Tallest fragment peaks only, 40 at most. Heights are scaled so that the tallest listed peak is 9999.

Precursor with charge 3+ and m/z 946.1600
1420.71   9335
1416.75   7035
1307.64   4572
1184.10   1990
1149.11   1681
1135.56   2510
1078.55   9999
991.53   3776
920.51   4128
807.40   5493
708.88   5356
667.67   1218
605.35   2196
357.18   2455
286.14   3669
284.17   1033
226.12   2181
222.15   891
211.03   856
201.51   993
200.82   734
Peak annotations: 226.12 -> PGA internal | 284.17 -> y(2)+ | 286.14 -> b(3)+ | 357.18 -> b(4)+ | 605.35 -> y(5)+ | 708.88 -> y(14)++ | 807.40 -> y(7)+ | 920.51 -> y(8)+ | 991.53 -> y(9)+ | 1078.55 -> y(10)+ | 1184.10 -> y(24)++ | 1307.64 -> b(14)+ | 1416.75 -> y(14)+ | 1420.71 -> b(15)+
Proposed sequence: VADALASAAGHLDDLPGALSALSDLHAHK
Certainty: 0.90
Elemental formula: C123H198N36O41 | Precursor mass error: +2.3 ppm | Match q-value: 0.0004 | Order taken from the database: V1-D3, A6-D14, P16-L19, S23-D24, L25-A27, H28-K29

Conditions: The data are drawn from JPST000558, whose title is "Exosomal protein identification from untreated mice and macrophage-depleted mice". Sample from Mus musculus. Experimental condition: material: plasma-derived exosomes; treatment: macrophage depletion. The proteins were cleaved with trypsin. MS used: Q Exactive.